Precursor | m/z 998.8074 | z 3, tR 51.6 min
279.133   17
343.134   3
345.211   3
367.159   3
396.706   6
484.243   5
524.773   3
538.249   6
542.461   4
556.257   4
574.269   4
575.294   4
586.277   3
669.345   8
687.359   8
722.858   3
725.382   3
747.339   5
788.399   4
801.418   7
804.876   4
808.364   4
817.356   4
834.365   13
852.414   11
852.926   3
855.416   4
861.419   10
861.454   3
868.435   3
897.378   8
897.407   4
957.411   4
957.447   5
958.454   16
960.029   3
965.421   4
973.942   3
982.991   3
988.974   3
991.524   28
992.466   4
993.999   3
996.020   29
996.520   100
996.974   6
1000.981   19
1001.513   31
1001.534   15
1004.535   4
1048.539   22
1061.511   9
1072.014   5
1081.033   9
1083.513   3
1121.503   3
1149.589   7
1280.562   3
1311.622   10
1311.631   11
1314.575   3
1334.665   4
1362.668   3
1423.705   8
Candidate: MVSTSEQAPSSSSNPGINATPVLDFSGGTR
Match confidence: 60%
Neutral mass: 2993.400 Da
Peak identities:
524.773,y10 2+
575.294,y11 2+
801.418,y16 2+
834.365,b8
852.414,y8
988.974,y20 2+
1048.539,y10
1072.014,y22-H2O 2+
1081.033,y22 2+
1149.589,y11
1334.665,y13

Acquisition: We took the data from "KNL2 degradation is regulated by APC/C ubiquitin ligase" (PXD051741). The sample was taken from Arabidopsis thaliana. Recorded for this sample: extract: IgG bead affinity purification, in-gel tryptic digest. Peptides were produced with trypsin as the protease. Instrument used: maXis.